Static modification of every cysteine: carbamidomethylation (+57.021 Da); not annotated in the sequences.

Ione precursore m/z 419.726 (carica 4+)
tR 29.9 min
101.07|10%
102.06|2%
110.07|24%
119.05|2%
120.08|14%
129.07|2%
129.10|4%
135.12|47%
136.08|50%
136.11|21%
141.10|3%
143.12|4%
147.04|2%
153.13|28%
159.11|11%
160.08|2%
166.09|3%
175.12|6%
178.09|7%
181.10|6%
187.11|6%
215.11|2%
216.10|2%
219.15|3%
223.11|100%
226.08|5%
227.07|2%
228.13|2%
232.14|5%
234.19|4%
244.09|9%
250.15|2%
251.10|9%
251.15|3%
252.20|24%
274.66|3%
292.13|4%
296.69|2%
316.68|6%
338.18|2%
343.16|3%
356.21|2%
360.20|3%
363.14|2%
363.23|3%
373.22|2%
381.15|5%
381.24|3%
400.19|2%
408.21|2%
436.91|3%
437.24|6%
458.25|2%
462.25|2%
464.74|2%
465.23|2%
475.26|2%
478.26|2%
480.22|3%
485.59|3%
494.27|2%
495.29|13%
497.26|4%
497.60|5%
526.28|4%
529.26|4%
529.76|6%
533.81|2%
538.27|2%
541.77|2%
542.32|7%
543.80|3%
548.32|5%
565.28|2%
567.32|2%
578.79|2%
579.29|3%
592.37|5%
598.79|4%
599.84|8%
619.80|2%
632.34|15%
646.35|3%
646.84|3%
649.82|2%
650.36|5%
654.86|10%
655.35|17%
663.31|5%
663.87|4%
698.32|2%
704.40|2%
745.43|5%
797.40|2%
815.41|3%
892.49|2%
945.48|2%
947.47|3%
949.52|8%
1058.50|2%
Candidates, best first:
- VSYQDK(+6.02)GFLHNEVK(+6.02): 99%
Modifications: a heavy SILAC label on K6 and a heavy SILAC label on K14; Theoretical neutral mass: 1674.8768 Da; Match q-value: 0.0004; Species: Mus musculus; Precursor neutral mass: 1674.875 Da; Order not shown by the fragments: none
Fragment assignments:
153.13,y1
252.20,y2
381.24,y3
495.29,y4
632.34,y5
316.68,y5²⁺
745.43,y6
373.22,y6²⁺
892.49,y7
949.52,y8
475.26,y8²⁺
542.32,y9²⁺
599.84,y10²⁺
663.87,y11²⁺
497.26,y12³⁺
526.28,y13³⁺
187.11,b2
135.12,y1-H2O
136.11,y1-NH3
234.19,y2-H2O
363.23,y3-H2O
478.26,y4-NH3
533.81,y9-NH3²⁺
654.86,y11-H2O²⁺
655.35,y11-NH3²⁺
159.11,a2
216.10,int. QD-CO
223.11,int. SY-CO
244.09,int. QD
250.15,int. DK(+6.02)
251.10,int. SY
251.15,int. LH
292.13,int. YQ
343.16,int. NEV
363.14,int. HNE-H2O
381.15,int. HNE
480.22,int. HNEV
101.07,immonium Q
102.06,immonium E
110.07,immonium H
120.08,immonium F
136.08,immonium Y
497.60,y12³⁺ 13C

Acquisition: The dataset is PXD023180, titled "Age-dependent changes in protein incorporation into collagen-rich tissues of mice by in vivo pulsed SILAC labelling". The sample was obtained from Mus musculus. Experimental condition: treatment: pulsed SILAC heavy lysine diet. Digestion was done with trypsin. MS/MS fragmentation: HCD.